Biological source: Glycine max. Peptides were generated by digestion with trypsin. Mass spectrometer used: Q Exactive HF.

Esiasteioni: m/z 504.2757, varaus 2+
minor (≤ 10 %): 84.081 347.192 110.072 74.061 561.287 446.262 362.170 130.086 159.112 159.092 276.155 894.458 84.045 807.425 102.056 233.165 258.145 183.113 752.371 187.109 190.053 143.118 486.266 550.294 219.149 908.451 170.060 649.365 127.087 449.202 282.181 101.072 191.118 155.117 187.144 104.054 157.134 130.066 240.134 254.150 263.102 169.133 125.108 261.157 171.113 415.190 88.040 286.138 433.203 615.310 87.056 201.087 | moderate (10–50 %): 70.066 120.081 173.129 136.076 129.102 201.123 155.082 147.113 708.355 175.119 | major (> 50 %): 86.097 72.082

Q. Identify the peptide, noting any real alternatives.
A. LSVFDVAEK
Chance of being right: 99%

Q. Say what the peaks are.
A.
72.082  immonium V
84.045  immonium E-H2O
84.081  immonium K-NH3
86.097  immonium L/I
88.040  immonium D
102.056  immonium E
120.081  immonium F
129.102  y(1)-H2O
130.086  y(1)-NH3
143.118  int VA-CO
147.113  y(1)
159.112  int SV-CO
171.113  int VA
173.129  a(2)
183.113  b(2)-H2O
187.109  int SV
201.087  int AE
201.123  b(2)
258.145  y(2)-H2O
263.102  int FD
276.155  y(2)
282.181  b(3)-H2O
286.138  int DVA
347.192  y(3)
362.170  int VFD
446.262  y(4)
449.202  int SVFD
561.287  y(5)
708.355  y(6)
807.425  y(7)
894.458  y(8)